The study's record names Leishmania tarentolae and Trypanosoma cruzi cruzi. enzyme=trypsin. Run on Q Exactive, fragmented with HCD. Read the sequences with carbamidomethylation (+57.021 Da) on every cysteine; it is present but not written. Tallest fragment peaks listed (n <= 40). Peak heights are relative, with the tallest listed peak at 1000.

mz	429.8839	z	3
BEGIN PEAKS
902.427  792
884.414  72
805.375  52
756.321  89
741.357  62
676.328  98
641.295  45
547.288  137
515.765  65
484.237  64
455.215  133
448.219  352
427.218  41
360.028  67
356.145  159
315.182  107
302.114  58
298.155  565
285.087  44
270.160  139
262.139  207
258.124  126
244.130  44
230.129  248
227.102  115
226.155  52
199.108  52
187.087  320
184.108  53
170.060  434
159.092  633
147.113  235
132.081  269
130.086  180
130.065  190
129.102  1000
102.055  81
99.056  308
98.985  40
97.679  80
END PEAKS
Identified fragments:
m/z 147.113: y1+ +K
m/z 262.139: y2+ +D
m/z 448.219: y3+ +W
m/z 547.288: y4+ +V
m/z 676.328: y5+ +E
m/z 805.375: y6+ +E
m/z 902.427: y7+ +P
m/z 515.765: y8++ +K
m/z 258.124: b2+ +AW
m/z 741.357: b6+
m/z 129.102: y1-H2O+
m/z 130.086: y1-NH3+
m/z 244.130: y2-H2O+
m/z 884.414: y7-H2O+
m/z 230.129: a2+
m/z 199.108: int(PE-CO)
m/z 226.155: int(KP)
m/z 227.102: int(PE)
m/z 302.114: int(WD)
m/z 315.182: int(WK)
m/z 356.145: int(PEE)
m/z 455.215: int(PEEV)
m/z 484.237: int(KPEE)
m/z 641.295: int(PEEVW)
m/z 756.321: int(PEEVWD)
m/z 102.055: imm. E
m/z 159.092: imm. W
Assignment: AWKPEEVWDK
Confidence in the match: very strong
Also possible: none close
Modifications: none
Cleavages seen: 8 of 9
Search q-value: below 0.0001
Source protein: Mitochondrial RNA binding complex 1 subunit (LtaPh_3327400, A0A640KWS6)
Taxon: Leishmania tarentolae
Measured neutral mass: 1286.630 Da
Order not shown by the fragments: A1-W2